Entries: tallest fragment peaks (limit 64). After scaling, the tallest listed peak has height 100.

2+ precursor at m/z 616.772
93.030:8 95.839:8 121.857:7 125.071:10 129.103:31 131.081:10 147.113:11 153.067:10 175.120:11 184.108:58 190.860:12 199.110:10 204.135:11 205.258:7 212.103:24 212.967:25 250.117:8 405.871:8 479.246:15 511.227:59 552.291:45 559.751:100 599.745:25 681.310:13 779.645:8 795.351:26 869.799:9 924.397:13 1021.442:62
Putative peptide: NPPENSDSSTGK (confidence 99%)
Calculated monoisotopic mass: 1231.5317 Da
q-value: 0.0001
Observed mass: 1231.529 Da
Order not shown by the fragments: S6-D7, S8-T10
What each peak is:
147.113 y(1)
204.135 y(2)
479.246 y(5)
681.310 y(7)
795.351 y(8)
924.397 y(9)
1021.442 y(10)
511.227 y(10)^2+
559.751 y(11)^2+
212.103 b(2)
129.103 y(1)-H2O
184.108 a(2)

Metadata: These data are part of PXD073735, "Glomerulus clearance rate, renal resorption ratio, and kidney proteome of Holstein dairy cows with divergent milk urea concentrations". The sample originates from Bos taurus. Conditions of this sample: strain: German Holstein; material: kidney cortex and medulla; medium: total mixed ration, 15% crude protein. The proteins underwent trypsin digestion. The measurements were made on Q Exactive HF.